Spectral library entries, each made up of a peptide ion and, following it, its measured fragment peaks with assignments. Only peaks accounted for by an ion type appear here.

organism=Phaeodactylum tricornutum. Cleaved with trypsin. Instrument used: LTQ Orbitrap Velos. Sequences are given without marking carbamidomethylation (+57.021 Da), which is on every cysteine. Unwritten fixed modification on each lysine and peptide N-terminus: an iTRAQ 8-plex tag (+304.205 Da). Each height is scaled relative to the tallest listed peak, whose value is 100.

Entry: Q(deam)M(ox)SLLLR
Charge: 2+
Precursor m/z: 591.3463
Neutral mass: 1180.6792
Peak m/z | Relative | annotation
:--- | :--- | :---
112.087 | 7 | immonium R-NH3
158.092 | 14 | y1-NH3
175.119 | 84 | y1
271.176 | 16 | y2-NH3
288.202 | 10 | y2
401.287 | 9 | y3
406.257 | 12 | a1
434.252 | 25 | b1
514.370 | 15 | y4
517.291 | 5 | b2-CH4SO
559.346 | 100 | p-CH4SO 2+
601.404 | 15 | y5
604.321 | 16 | b3-CH4SO
668.321 | 7 | b3
684.441 | 29 | y6-CH4SO
717.406 | 19 | b4-CH4SO
781.405 | 5 | b4
830.491 | 12 | b5-CH4SO
Confidence: 0.99

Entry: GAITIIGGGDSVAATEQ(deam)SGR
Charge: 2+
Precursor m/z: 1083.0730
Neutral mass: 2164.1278
Peak m/z | Relative | annotation
:--- | :--- | :---
112.087 | 5 | immonium R-NH3
158.092 | 9 | y1-NH3
175.119 | 19 | y1
215.139 | 5 | int IT
232.140 | 5 | y2
302.146 | 7 | y3-NH3
305.210 | 13 | cleaved tag
319.172 | 32 | y3
343.196 | 5 | int VAAT
362.232 | 58 | b1
405.273 | 45 | a2
433.268 | 100 | b2
448.216 | 22 | y4
518.357 | 18 | a3
546.352 | 48 | b3
619.402 | 8 | a4
629.390 | 35 | b4-H2O
647.400 | 48 | b4
678.296 | 6 | y6
732.492 | 8 | a5
742.477 | 13 | b5-H2O
749.332 | 6 | y7
760.487 | 23 | b5
803.345 | 5 | y8-NH3
820.375 | 14 | y8
873.568 | 15 | b6
919.448 | 7 | y9
1006.479 | 73 | y10
1178.534 | 7 | y12
1235.543 | 10 | y13
1292.568 | 64 | y14
1387.659 | 6 | y15-H2O
1405.655 | 39 | y15
1518.739 | 18 | y16
1619.790 | 30 | y17
1732.856 | 11 | y18
Confidence: 0.99

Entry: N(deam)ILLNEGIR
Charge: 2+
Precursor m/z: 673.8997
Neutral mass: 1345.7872
Peak m/z | Relative | annotation
:--- | :--- | :---
112.087 | 5 | immonium R-NH3
158.092 | 17 | y1-NH3
175.119 | 57 | y1
227.175 | 7 | int IL
228.134 | 6 | int LN
244.093 | 10 | int NE
271.176 | 8 | y2-NH3
301.114 | 10 | int NEG
305.210 | 6 | cleaved tag
328.198 | 10 | y3-NH3
341.220 | 4 | int LLN
342.201 | 12 | y6-H2O 2+
345.224 | 49 | y3
414.201 | 5 | int LNEG
420.236 | 100 | b1
474.267 | 11 | y4
505.324 | 10 | a2
533.319 | 36 | b2
571.284 | 16 | y5-NH3
588.309 | 12 | y5
618.410 | 7 | a3
646.403 | 33 | b3
701.393 | 22 | y6
759.487 | 10 | b4
814.479 | 28 | y7
873.529 | 10 | b5
927.562 | 56 | y8
Confidence: 0.99